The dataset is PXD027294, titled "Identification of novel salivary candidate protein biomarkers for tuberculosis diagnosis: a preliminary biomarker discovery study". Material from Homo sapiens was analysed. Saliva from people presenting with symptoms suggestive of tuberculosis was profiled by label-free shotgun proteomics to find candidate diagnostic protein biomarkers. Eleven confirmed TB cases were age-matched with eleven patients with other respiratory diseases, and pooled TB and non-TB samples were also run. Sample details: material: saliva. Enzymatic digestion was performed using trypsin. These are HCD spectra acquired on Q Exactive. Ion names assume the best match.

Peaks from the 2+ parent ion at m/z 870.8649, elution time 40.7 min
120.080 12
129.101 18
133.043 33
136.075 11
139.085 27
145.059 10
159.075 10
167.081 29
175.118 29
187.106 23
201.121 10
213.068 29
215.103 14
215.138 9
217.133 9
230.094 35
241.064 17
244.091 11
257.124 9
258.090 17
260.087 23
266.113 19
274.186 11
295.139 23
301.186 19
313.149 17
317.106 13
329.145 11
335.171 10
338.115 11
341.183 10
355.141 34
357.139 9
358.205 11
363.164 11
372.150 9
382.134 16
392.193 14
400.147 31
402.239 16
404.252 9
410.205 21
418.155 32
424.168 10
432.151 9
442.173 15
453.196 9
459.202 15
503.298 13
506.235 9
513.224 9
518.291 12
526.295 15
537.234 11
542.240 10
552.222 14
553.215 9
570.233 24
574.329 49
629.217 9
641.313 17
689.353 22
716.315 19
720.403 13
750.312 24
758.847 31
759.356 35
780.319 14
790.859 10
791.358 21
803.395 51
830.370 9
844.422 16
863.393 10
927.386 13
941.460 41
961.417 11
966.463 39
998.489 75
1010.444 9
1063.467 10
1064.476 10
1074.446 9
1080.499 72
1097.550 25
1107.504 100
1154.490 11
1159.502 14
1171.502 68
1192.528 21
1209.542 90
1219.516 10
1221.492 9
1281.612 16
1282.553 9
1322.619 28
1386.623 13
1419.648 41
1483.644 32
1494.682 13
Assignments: 537.234 y4 | 780.319 y6 | 927.386 y7 | 1074.446 y8 | 1171.502 y9 | 1483.644 y12 | 790.859 y13²⁺ | 258.090 b2 | 355.141 b3 | 442.173 b4 | 570.233 b5 | 961.417 b8 | 129.101 y1-H2O | 358.205 y3-CH4SO | 716.315 y6-CH4SO | 1107.504 y9-CH4SO | 1154.490 y9-NH3 | 1282.553 y10-NH3 | 1419.648 y12-CH4SO | 424.168 b4-H2O | 552.222 b5-H2O | 553.215 b5-NH3 | 133.043 a1 | 230.094 a2 | 542.240 a5 | 120.080 imm. F
Possible sequences:
1. C(+57.02)PPSQPFFNEDQM(+15.99)K, strong
PTMs: carbamidomethylation on C1 and oxidation on M13
Precursor mass error: -7.5 ppm
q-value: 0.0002
Protein: Mucin-5B (MUC5B, Q9HC84)
Protein positions: 1200-1213
Species: Homo sapiens
Precursor neutral mass: 1739.715 Da